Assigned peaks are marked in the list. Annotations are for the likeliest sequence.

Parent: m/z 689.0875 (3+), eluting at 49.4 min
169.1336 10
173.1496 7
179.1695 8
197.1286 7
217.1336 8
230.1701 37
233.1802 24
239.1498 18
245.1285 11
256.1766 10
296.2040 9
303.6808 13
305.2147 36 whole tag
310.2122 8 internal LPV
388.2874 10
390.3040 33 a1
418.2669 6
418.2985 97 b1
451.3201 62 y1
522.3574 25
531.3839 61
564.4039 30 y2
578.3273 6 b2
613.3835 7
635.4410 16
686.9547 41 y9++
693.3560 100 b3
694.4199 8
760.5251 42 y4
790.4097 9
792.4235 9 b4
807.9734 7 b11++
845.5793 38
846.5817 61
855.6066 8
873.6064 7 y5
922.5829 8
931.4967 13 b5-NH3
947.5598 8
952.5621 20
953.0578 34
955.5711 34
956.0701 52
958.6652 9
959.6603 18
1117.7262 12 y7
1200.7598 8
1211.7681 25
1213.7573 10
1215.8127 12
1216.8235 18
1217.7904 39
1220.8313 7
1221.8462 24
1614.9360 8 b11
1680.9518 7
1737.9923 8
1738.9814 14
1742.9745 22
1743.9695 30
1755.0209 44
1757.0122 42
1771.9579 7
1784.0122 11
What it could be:
#1 [TMTpro]-LC[Carbamidomethyl]DVRPFLPVLK[TMTpro] [0.99]
Molecular formula: C84[13C]14H163N19[15N]4O22S | Calculated monoisotopic mass: 2064.2415 Da | Error: -0.4 ppm | Intensity explained: 36% | Species: Homo sapiens | Precursor neutral mass: 2064.241 Da

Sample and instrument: Taxon: Homo sapiens. Thermal proteome profiling of 20 childhood B cell precursor acute lymphoblastic leukemia cell lines was used to detect functional proteoform groups from peptide melting curves and to link proteoform thermal stability to drug sensitivity. Each TMTpro 16-plex set combines eight heating temperatures (41–63 °C) of two cell lines and was deeply fractionated by HiRIEF before LC-MS/MS. Experimental condition: material: cells; health: childhood B cell precursor acute lymphoblastic leukemia; extract: soluble protein after heat treatment; fraction: 56. Proteolysis was carried out with trypsin. Fragmentation by HCD; spectra measured on Q Exactive HF.